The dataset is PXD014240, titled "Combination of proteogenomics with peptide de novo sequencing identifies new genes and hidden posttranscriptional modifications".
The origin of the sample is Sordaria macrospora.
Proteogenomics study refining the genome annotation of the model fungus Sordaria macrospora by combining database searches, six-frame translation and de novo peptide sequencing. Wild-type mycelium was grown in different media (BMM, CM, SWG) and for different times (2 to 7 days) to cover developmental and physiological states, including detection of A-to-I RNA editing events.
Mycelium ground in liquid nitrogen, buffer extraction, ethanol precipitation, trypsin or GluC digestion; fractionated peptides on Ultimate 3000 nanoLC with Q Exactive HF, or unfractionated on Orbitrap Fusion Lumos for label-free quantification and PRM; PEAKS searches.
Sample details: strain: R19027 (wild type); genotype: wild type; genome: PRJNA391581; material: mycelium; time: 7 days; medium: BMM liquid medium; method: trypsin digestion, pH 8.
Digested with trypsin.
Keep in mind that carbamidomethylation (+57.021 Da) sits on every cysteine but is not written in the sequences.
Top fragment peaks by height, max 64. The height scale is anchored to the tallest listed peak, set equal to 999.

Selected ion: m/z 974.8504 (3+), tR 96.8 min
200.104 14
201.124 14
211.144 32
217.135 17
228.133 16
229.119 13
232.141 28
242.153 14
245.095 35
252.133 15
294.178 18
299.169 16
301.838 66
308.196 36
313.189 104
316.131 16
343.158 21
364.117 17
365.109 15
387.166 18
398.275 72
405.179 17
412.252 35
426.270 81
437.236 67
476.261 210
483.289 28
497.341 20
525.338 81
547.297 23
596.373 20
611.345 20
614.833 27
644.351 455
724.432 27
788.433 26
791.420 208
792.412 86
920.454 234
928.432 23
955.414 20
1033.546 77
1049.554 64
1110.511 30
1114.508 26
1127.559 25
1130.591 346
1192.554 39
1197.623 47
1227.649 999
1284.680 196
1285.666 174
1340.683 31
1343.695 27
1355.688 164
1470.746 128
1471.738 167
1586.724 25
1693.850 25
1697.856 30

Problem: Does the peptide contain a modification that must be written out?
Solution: No.

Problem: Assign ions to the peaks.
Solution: y2 (232.14), y4 (476.26), y5 (547.30), y6 (644.35), y7 (791.42), y8 (920.45), y9 (1033.55), y10 (1130.59), y11 (1227.65), y12 (1284.68), y13 (1355.69), y14 (1470.75), y15^2 (792.41), y16 (1697.86), b4 (313.19), b5 (426.27), b6 (525.34), b7 (596.37), b8 (724.43), a5 (398.28), a6 (497.34), internal-AQ (200.10), internal-ID-28 (201.12), internal-PI (211.14), internal-NI (228.13), internal-ID (229.12), internal-GPP (252.13), internal-VAQ (299.17), internal-PPI (308.20), internal-NID (343.16), internal-IVAQ (412.25), internal-PPIE (437.24), y14 13C (1471.74)

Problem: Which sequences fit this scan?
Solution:
#1 AALGIVAQSSNGGVNIDAGPPIEFPAPFGR (confidence 90%)